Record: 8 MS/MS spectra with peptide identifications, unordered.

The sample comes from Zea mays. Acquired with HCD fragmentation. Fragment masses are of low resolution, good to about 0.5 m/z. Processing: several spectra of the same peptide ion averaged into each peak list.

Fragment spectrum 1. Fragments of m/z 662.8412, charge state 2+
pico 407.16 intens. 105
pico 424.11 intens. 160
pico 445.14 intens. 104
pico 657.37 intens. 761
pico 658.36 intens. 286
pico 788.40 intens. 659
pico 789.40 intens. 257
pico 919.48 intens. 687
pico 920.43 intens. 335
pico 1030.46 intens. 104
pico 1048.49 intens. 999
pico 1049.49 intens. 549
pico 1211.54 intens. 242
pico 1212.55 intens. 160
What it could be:
- IYEMMAIALGGR, good, 90%
Explained intensity: 93%
Fragment matches: {"657.37": "y7", "658.36": "y7 iso1", "788.40": "y8", "789.40": "y8 iso1", "919.48": "y9", "920.43": "y9 iso1", "1030.46": "y10-H2O", "1048.49": "y10", "1049.49": "y10 iso1", "1211.54": "y11", "1212.55": "y11 iso1"}

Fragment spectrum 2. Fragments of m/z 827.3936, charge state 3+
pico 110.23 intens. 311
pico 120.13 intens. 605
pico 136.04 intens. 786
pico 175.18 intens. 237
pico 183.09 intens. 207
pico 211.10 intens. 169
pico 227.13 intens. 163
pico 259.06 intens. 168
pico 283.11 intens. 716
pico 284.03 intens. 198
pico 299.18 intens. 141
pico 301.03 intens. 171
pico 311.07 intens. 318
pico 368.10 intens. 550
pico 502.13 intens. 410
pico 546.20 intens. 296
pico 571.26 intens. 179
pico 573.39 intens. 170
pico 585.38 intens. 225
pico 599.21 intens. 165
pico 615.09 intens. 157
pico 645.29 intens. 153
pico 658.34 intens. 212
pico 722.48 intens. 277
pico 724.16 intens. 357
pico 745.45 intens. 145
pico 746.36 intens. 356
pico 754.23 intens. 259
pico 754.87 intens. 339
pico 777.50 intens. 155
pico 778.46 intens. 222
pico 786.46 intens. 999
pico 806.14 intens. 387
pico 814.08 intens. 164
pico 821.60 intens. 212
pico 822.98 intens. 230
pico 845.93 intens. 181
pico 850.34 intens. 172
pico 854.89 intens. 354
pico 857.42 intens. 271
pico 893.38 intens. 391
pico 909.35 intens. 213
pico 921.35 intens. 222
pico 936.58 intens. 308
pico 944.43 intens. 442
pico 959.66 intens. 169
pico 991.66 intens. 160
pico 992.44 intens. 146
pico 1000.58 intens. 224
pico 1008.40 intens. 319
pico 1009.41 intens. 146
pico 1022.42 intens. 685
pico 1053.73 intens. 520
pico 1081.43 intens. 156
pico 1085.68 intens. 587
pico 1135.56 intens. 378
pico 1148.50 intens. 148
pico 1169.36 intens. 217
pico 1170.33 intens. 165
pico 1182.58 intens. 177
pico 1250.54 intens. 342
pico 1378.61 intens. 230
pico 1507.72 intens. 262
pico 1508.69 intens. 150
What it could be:
- FYGLQYHPEVTHSAQGM[+15.9949]ETLR, firm, 99%
Explained intensity: 48%
Fragment matches: {"120.13": "imm(F)", "136.04": "imm(Y)", "175.18": "y1", "283.11": "a2", "311.07": "b2", "368.10": "b3", "573.39": "y10^2", "724.16": "y19^3", "754.23": "b6-H2O", "777.50": "y14-H2O^2", "778.46": "y20^3", "786.46": "y14^2", "821.60": "parent-H2O^3", "845.93": "y15-H2O^2", "850.34": "y7", "854.89": "y15^2", "909.35": "b7", "921.35": "y8", "936.58": "y16^2", "991.66": "y17-H2O^2", "1000.58": "y17^2", "1008.40": "y9", "1009.41": "y9 iso1", "1085.68": "y19^2", "1135.56": "b9"}

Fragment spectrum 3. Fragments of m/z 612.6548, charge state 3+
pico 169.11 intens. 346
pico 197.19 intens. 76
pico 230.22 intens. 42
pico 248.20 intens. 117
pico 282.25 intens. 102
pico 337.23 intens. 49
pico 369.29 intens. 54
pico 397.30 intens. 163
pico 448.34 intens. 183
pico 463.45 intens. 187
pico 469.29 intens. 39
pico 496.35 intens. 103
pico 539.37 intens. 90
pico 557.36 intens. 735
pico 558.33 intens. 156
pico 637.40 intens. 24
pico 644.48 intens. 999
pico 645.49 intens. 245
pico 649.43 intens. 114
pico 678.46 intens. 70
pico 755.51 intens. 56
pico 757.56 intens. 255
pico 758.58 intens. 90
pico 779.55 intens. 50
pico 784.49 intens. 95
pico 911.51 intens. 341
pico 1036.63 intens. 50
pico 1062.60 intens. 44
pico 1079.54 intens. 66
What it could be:
- KENGGAPEQPALPVAETK, good, 90%
Explained intensity: 69%
Fragment matches: {"248.20": "y2", "448.34": "y4", "463.45": "y9^2", "469.29": "b5-NH3", "539.37": "b6-H2O", "557.36": "b6", "558.33": "b6 iso1", "637.40": "b7-NH3", "644.48": "y6", "755.51": "a8", "757.56": "y7", "758.58": "y7 iso1", "911.51": "b9", "1036.63": "y10-NH3", "1062.60": "b11-NH3", "1079.54": "b11"}

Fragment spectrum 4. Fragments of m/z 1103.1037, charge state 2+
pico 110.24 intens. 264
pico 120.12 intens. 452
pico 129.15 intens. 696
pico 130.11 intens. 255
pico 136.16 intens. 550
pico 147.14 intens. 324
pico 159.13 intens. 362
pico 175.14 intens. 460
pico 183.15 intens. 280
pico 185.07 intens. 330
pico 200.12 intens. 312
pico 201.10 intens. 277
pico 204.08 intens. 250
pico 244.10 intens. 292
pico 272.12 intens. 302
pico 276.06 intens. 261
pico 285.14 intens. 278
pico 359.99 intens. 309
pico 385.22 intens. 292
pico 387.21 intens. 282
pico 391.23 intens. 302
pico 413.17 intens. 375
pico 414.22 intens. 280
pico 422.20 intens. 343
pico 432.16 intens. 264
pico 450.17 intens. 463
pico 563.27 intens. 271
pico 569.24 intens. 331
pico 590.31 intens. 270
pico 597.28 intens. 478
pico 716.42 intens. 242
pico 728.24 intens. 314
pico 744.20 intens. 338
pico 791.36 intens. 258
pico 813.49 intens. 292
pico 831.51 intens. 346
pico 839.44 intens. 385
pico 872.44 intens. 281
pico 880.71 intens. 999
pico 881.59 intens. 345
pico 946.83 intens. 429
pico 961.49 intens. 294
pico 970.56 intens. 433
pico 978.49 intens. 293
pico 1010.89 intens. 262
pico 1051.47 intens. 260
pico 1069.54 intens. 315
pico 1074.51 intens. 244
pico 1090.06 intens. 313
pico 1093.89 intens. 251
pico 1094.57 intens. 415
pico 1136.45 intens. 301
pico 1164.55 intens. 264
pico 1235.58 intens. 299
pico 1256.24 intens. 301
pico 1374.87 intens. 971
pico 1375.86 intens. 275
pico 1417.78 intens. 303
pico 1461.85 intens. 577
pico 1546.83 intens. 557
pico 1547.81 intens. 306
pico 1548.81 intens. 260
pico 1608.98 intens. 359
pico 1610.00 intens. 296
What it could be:
- IAGAHFFSPAHVMPLLEIVR, firm, 99%
Explained intensity: 43%
Fragment matches: {"110.24": "imm(H)", "120.12": "imm(F)", "175.14": "y1", "185.07": "b2", "285.14": "a4", "387.21": "y3", "432.16": "b5-H2O", "450.17": "b5", "569.24": "a6 or b11^2", "597.28": "b6", "716.42": "a7", "744.20": "b7", "813.49": "b8-H2O", "831.51": "b8", "839.44": "y7", "970.56": "y8", "1010.89": "y18^2", "1051.47": "y9-H2O", "1069.54": "y9", "1093.89": "parent-H2O^2", "1136.45": "b11", "1235.58": "b12", "1374.87": "y12", "1375.86": "y12 iso1", "1461.85": "y13", "1608.98": "y14", "1610.00": "y14 iso1"}

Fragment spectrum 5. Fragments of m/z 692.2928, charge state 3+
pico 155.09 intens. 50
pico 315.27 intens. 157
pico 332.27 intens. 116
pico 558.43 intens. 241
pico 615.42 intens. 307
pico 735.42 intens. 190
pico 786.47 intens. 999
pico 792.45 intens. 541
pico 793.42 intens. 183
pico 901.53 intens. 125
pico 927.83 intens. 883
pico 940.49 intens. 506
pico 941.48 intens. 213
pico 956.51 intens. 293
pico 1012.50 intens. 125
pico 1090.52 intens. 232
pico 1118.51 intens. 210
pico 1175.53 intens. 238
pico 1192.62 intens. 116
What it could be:
- GYGGGRDEYYGNGGGGYGYR, good, 90%
Explained intensity: 82%
Fragment matches: {"332.27": "b7^2", "558.43": "y4", "615.42": "y5", "786.47": "y8", "792.45": "b8", "793.42": "b8 iso1", "927.83": "y18^2", "940.49": "y10-NH3", "941.48": "y10-NH3 iso1", "1090.52": "a10", "1118.51": "b10", "1175.53": "b11"}

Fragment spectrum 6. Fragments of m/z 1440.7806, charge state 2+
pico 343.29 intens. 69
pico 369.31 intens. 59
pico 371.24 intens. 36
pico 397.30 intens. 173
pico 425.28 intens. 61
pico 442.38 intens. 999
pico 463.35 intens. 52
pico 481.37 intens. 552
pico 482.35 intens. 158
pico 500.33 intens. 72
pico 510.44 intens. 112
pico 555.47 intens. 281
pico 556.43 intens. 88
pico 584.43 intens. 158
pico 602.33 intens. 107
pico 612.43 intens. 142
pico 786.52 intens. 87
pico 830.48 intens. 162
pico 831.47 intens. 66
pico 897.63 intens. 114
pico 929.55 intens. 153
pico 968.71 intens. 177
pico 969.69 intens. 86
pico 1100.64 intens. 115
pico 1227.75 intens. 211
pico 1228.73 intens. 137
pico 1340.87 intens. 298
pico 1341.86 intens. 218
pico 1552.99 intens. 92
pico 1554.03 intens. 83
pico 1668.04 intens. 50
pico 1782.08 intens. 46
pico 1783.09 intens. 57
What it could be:
- GSLAGLLPFGDANDIVLQMANEVLPVVK, good, 90%
Explained intensity: 75%
Fragment matches: {"369.31": "b5-NH3", "425.28": "y4-NH3", "442.38": "y4", "481.37": "b6-H2O", "482.35": "b6-H2O iso1", "555.47": "y5", "556.43": "y5 iso1", "584.43": "a7", "612.43": "b7", "897.63": "y8", "968.71": "y9", "969.69": "y9 iso1", "1227.75": "y11", "1228.73": "y11 iso1", "1340.87": "y12", "1341.86": "y12 iso1", "1552.99": "y14", "1554.03": "y14 iso1", "1668.04": "y15"}

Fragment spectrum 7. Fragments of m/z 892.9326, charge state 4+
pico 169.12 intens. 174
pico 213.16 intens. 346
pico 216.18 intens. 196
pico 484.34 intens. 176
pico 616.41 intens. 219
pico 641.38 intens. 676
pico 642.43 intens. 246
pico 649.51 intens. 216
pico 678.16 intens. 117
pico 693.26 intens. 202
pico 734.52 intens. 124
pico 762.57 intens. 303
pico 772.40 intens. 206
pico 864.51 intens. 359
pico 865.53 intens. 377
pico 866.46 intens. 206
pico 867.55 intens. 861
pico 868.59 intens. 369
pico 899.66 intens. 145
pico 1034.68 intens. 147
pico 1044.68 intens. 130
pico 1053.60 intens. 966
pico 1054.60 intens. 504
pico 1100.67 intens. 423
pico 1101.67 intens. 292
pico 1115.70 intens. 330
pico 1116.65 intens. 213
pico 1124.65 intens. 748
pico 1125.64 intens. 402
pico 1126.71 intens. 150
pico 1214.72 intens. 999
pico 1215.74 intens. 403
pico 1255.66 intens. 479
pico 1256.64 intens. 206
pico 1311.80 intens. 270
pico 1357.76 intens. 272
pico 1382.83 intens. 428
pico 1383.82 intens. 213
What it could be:
- IHDLIGIHTDVPAPDMGTNSQTMAWILDEYSK, good, 90%
Explained intensity: 73%; Protein's organism: Zea mays
Fragment matches: {"216.18": "y2-H2O", "641.38": "y5", "642.43": "y5 iso1", "649.51": "b6", "734.52": "a7", "762.57": "b7", "772.40": "b22^3", "867.55": "y7", "868.59": "y7 iso1", "899.66": "b8", "1053.60": "y8", "1054.60": "y8 iso1", "1115.70": "b10", "1116.65": "b10 iso1", "1124.65": "y9", "1125.64": "y9 iso1", "1214.72": "b11", "1215.74": "b11 iso1", "1255.66": "y10", "1256.64": "y10 iso1", "1311.80": "b12", "1382.83": "b13", "1383.82": "b13 iso1"}

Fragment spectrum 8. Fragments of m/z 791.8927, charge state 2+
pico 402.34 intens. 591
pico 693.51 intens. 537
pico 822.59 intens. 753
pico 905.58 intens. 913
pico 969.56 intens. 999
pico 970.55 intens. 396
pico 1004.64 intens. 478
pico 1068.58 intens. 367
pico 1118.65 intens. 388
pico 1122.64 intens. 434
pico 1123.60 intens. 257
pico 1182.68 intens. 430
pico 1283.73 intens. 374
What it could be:
- GEITNVM[+15.9949]EYQAIAK, firm, 99%
Explained intensity: 64%; Protein's organism: Zea mays
Fragment matches: {"402.34": "y4", "693.51": "y6", "822.59": "y7", "969.56": "y8", "970.55": "y8 iso1", "1068.58": "y9", "1182.68": "y10", "1283.73": "y11"}